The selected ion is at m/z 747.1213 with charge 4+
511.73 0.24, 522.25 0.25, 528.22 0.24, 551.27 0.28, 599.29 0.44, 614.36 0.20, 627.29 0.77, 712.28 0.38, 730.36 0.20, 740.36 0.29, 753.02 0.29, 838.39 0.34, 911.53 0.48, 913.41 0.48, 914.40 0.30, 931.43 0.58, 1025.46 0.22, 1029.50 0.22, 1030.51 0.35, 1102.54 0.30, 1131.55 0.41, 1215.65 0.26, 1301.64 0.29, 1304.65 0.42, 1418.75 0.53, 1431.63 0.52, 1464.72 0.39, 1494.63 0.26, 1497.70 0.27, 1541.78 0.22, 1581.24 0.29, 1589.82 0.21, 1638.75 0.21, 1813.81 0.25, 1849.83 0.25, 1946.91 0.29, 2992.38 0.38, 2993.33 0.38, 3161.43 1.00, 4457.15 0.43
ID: FGGEHVPNSPFQVTALAGDQPTVQTPLR, carrying a sodium ion in place of a proton (+21.982 Da) at an undetermined site
Reliability: uncertain
Also possible: -
Fragment annotation:
ion	m/z
y5+	614.36
y8+	911.53
y12+	1304.65
y15+	1589.82
b5+	528.22
b6+	627.29
b8+	838.39
b10++	511.73
b14+	1497.70
b19+	1946.91
b14-H2O++	740.36
a6+	599.29

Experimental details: The sample material stems from Mus musculus. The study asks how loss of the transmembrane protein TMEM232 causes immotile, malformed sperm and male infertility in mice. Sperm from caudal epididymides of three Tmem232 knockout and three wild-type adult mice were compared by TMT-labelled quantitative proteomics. Proteins were subjected to digestion with trypsin. Mass spectrometer used: timsTOF Pro. Multiply charged fragments may be listed at their singly charged m/z, since the data were charge-deconvoluted.